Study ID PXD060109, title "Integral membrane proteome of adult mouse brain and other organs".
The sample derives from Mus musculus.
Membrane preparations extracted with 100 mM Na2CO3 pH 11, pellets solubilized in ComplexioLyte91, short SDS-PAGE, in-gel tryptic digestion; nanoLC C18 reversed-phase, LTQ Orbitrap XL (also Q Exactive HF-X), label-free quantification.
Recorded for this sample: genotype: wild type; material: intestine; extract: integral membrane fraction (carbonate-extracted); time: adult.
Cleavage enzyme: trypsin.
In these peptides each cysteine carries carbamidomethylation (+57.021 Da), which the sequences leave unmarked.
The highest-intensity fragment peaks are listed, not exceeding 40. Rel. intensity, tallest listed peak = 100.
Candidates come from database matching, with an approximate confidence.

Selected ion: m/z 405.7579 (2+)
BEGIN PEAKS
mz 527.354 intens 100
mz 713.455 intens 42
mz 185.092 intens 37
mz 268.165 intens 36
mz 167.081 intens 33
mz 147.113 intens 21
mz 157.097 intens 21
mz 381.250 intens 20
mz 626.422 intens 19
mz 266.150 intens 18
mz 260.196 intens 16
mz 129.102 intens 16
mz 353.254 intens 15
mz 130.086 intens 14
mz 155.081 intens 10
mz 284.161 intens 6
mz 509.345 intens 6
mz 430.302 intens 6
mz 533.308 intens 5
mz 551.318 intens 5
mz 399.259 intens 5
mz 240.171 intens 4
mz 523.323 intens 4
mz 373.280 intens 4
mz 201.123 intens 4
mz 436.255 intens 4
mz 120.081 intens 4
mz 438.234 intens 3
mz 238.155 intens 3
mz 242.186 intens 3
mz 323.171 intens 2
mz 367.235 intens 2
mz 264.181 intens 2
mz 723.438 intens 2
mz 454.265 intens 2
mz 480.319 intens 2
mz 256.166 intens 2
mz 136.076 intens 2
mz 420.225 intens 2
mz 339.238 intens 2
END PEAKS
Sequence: PSVPGLLK
Est. probability: 0.99
Theoretical neutral mass: 809.5011 Da | Specificity: one end was not made by the enzyme
Marked peaks:
- y1-H2O, 129.102
- y1-NH3, 130.086
- y1, 147.113
- internal-PG, 155.081
- a2, 157.097
- b2-H2O, 167.081
- b2, 185.092
- y2-H2O, 242.186
- a3, 256.166
- y2, 260.196
- y5 2+, 264.181
- b3-H2O, 266.150
- internal-PGL, 268.165
- b3, 284.161
- internal-VPGL, 367.235
- y3, 373.280
- internal-PGLL, 381.250
- b5-H2O, 420.225
- y4, 430.302
- b5, 438.234
- a6, 523.323
- y5, 527.354
- b6-H2O, 533.308
- b6, 551.318
- y6, 626.422
- y7, 713.455